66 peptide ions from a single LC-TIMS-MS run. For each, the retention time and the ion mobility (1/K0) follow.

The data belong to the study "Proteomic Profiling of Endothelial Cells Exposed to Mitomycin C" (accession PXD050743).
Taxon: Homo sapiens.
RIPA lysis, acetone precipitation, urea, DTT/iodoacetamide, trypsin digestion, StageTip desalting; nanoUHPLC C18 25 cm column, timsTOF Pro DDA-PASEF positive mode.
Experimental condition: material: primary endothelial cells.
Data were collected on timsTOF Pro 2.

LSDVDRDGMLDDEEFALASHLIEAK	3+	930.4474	54.2	1.142
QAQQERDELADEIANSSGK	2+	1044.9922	18.7	1.163
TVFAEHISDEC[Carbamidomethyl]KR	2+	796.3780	12.9	1.066
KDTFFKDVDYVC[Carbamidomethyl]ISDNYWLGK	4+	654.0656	51.4	0.920
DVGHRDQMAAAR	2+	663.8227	6.3	0.959
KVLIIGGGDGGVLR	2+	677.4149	30.3	0.962
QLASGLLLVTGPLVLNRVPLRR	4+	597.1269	57.3	0.909
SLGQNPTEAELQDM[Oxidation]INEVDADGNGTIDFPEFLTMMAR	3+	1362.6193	62.5	1.208
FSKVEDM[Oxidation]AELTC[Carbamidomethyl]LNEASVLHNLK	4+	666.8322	40.8	0.906
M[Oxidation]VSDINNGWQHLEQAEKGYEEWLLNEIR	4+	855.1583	60.6	1.014
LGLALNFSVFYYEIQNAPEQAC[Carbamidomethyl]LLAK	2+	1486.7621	63.3	1.468
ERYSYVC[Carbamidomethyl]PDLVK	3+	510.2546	24.3	0.830
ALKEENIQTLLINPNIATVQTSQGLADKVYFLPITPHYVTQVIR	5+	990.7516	60.3	1.154
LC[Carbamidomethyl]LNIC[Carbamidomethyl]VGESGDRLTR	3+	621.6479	35.1	0.896
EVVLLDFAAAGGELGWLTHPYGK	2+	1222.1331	61.9	1.398
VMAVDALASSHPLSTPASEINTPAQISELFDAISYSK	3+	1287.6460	61.4	1.158
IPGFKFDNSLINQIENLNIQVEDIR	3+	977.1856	61.4	1.038
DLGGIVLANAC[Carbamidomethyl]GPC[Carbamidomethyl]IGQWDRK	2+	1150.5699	48.2	1.336
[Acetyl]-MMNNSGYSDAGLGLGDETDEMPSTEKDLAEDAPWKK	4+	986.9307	50.4	1.100
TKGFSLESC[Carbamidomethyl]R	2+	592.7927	13.4	0.919
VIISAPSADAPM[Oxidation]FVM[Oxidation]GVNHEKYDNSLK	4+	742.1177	35.7	0.945
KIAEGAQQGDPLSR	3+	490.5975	11.4	0.771
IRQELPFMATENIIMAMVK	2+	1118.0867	62.0	1.288
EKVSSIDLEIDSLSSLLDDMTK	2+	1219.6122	62.4	1.324
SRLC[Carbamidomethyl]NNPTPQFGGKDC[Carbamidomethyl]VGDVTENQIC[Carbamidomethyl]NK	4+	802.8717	23.0	0.909
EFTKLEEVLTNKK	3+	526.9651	28.5	0.829
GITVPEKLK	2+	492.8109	17.2	0.883
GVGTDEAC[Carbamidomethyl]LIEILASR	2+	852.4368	56.1	1.087
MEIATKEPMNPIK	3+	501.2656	22.8	0.803
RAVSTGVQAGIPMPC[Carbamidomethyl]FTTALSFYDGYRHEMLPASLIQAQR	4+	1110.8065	59.8	1.186
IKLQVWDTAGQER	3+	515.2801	28.5	0.773
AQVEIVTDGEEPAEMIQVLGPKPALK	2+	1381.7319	53.3	1.386
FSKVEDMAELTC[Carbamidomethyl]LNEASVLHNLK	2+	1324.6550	49.5	1.347
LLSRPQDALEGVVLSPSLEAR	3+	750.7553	48.3	1.034
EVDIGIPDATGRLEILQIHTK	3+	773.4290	50.6	1.028
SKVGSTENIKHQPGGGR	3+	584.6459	5.8	0.839
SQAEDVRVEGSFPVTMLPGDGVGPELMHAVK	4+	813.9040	53.4	1.022
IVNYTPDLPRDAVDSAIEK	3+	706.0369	36.7	0.857
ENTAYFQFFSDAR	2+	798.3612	47.5	1.030
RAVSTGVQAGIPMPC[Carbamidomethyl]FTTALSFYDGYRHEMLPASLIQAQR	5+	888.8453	59.8	1.046
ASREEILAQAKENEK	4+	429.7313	10.3	0.790
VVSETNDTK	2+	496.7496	5.5	0.825
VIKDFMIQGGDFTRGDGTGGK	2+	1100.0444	30.4	1.180
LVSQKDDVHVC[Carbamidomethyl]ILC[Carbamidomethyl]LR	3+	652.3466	33.4	0.917
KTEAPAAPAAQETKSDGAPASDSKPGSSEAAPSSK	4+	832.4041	8.7	1.011
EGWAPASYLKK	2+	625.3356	24.8	0.951
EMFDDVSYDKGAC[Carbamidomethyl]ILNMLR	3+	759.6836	55.6	0.989
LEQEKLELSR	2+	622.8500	15.1	0.944
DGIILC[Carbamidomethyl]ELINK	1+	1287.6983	51.3	1.540
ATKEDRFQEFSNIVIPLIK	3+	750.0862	53.8	0.963
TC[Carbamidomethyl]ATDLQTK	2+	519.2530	8.0	0.854
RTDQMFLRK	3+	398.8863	10.8	0.713
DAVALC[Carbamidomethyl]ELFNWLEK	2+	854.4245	63.3	1.075
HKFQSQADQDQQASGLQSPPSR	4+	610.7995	9.6	0.907
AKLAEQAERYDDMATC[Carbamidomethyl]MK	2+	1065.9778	20.4	1.193
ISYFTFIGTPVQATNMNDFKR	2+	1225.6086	53.3	1.293
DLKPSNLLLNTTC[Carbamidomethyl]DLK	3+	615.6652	43.1	0.915
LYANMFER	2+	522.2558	27.6	0.866
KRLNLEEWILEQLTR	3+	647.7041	59.9	0.846
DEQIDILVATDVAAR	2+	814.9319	62.5	1.077
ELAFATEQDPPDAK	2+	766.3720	23.2	1.023
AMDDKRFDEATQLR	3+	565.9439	16.8	0.843
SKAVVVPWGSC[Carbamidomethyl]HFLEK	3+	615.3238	34.2	0.920
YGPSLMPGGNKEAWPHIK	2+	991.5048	32.4	1.156
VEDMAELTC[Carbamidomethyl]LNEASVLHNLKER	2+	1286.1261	45.3	1.346
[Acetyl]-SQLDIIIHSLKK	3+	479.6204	47.1	0.750